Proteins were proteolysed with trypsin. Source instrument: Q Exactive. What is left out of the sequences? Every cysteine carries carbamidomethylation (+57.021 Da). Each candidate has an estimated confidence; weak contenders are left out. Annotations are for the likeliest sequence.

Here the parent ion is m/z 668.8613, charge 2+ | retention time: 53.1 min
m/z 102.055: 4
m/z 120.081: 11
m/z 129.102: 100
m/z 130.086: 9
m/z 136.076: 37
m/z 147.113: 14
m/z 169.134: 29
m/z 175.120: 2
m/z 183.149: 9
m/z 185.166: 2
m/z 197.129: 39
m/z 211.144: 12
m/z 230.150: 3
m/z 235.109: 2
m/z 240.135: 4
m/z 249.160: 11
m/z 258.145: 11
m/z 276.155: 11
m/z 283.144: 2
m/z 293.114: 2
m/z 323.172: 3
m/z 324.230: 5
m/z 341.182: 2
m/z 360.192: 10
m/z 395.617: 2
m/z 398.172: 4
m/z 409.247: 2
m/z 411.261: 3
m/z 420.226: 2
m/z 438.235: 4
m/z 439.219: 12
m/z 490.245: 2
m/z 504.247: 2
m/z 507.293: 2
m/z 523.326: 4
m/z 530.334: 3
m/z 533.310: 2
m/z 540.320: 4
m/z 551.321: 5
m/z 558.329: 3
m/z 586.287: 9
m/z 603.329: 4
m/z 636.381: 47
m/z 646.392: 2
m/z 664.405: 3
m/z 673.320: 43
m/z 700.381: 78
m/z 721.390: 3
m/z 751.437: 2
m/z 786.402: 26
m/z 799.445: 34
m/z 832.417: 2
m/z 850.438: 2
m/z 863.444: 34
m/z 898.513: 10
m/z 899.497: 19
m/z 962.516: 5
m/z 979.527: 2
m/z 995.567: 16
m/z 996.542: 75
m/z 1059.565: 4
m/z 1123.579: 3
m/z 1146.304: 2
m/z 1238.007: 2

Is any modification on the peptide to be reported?
Yes, it is modified: cyclisation to pyroglutamate on the N-terminus.

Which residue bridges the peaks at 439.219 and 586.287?
Gap 147.068: phenylalanine (F), residue mass 147.068.

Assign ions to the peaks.
| m/z | ion |
|---|---|
| 129.102 | y1-H2O |
| 996.542 | y8 |
| 673.320 | y5 |
| 136.076 | immonium Y |
| 786.402 | y6 |
| 899.497 | y7 |
| 147.113 | y1 |
| 439.219 | y3 |
| 258.145 | y2-H2O |
| 276.155 | y2 |
| 120.081 | immonium F |
| 898.513 | b8 |
| 586.287 | y4 |
| 130.086 | y1-NH3 |
| 324.230 | int PLI |
| 551.321 | b5 |
| 523.326 | a5 |
| 102.055 | immonium E |
| 398.172 | int SFY |
| 438.235 | b4 |
| 721.390 | int PLISFY |
| 558.329 | int PLISF |
| 411.261 | int PLIS |
| 323.172 | b3-H2O |
| 664.405 | b6 |
| 646.392 | b6-H2O |
| 341.182 | b3 |
| 751.437 | b7 |
| 533.310 | b5-H2O |
| 420.226 | b4-H2O |

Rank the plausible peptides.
{"(-17.03)-QTKPLISFYEK": "99%"}
Further peaks fit a co-eluting peptide: LYPVYPLAM(+15.99)PR (2+), giving y1 175.120, y4 490.245, y5 603.329, y6 700.381, y7 863.444, y8 962.516, y9 1059.565